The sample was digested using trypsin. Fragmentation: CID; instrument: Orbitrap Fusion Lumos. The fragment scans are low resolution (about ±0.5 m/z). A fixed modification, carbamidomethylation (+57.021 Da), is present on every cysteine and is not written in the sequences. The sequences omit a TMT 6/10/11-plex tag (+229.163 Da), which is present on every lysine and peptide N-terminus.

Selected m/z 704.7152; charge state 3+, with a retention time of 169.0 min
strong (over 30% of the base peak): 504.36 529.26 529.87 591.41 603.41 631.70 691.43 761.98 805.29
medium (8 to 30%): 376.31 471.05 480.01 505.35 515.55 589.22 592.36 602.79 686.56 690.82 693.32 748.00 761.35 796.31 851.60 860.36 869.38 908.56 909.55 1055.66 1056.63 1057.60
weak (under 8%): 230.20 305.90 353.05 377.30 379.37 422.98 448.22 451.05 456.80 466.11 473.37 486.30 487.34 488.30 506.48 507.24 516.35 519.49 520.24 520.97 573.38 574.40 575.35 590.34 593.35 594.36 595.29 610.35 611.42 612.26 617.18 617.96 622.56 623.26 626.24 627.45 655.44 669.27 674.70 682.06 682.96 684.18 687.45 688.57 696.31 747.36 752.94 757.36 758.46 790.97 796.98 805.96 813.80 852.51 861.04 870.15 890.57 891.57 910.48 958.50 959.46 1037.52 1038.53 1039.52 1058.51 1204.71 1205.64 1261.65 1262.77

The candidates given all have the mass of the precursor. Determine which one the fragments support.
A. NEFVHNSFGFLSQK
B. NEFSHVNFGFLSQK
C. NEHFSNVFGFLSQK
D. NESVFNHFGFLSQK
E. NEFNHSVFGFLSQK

Option C, NEHFSNVFGFLSQK.

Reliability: 0.99
Identified fragments: y1 (376.31); y2 (504.36); y3 (591.41); y5 (851.60); y6 (908.56); y7 (1055.66); b3 (610.35); b4 (757.36); b4 2+ (379.37); b6 (958.50); b6 2+ (480.01); b7 2+ (529.26); b8 2+ (602.79); b9 (1261.65); b9 2+ (631.70); b11 2+ (761.35); b12 2+ (805.29); b13 2+ (869.38); y2-NH3 (487.34); y3-H2O (573.38); y3-NH3 (574.40); y4-H2O (686.56); b13-H2O 2+ or b13-NH3 2+ (860.36); y1 13C (377.30); y2-NH3 13C (488.30); y2 13C (505.35); y3-NH3 13C (575.35); b3 13C (611.42); y5 13C (852.51); b6 13C (959.46)